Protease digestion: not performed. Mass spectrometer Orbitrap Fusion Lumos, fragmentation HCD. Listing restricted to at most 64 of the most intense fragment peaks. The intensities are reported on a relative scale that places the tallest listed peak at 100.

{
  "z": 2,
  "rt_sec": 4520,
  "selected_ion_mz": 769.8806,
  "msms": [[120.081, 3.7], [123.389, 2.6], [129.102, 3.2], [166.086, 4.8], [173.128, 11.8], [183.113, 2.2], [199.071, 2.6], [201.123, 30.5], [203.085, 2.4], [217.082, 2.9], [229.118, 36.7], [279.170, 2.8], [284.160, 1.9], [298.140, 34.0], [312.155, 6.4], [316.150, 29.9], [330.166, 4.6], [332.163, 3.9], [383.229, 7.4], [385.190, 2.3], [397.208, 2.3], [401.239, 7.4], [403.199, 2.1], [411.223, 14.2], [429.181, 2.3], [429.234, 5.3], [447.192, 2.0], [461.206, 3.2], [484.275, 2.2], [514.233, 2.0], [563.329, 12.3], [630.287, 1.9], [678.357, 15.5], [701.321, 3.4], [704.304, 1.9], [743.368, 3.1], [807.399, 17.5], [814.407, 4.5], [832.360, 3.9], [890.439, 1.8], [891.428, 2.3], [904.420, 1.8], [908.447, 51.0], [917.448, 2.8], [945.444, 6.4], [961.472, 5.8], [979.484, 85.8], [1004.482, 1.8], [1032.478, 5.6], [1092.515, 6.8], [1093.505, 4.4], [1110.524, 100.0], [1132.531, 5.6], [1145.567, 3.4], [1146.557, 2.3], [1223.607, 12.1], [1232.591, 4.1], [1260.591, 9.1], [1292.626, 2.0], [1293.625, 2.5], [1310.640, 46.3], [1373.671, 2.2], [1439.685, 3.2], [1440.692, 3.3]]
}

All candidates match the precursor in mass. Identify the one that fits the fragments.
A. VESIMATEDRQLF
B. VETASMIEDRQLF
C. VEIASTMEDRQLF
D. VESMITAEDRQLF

Option A. A count of matched b and y ions gives 17 for A, 12 for B, 11 for C and 15 for D.

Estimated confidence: 99%
Peak assignments:
* 120.08 = immonium F
* 166.09 = y1
* 199.07 = int ES-H2O
* 201.12 = a2
* 203.09 = int MA
* 217.08 = int ES
* 229.12 = b2
* 279.17 = y2
* 298.14 = b3-H2O
* 312.16 = int ESI-H2O
* 316.15 = b3
* 330.17 = int ESI
* 332.16 = int SIM
* 401.24 = a4
* 403.20 = int SIMA
* 411.22 = b4-H2O
* 429.23 = b4
* 461.21 = int ESIM
* 563.33 = y4
* 678.36 = y5
* 807.40 = y6
* 890.44 = y7-H2O
* 891.43 = y7-NH3
* 908.45 = y7
* 961.47 = y8-H2O
* 979.48 = y8
* 1092.52 = y9-H2O
* 1093.51 = y9-NH3
* 1110.52 = y9
* 1132.53 = b10
* 1223.61 = y10
* 1232.59 = a11
* 1260.59 = b11
* 1292.63 = y11-H2O
* 1293.63 = y11-NH3
* 1310.64 = y11
* 1373.67 = b12
* 1439.69 = y12
* 1440.69 = y12 isotope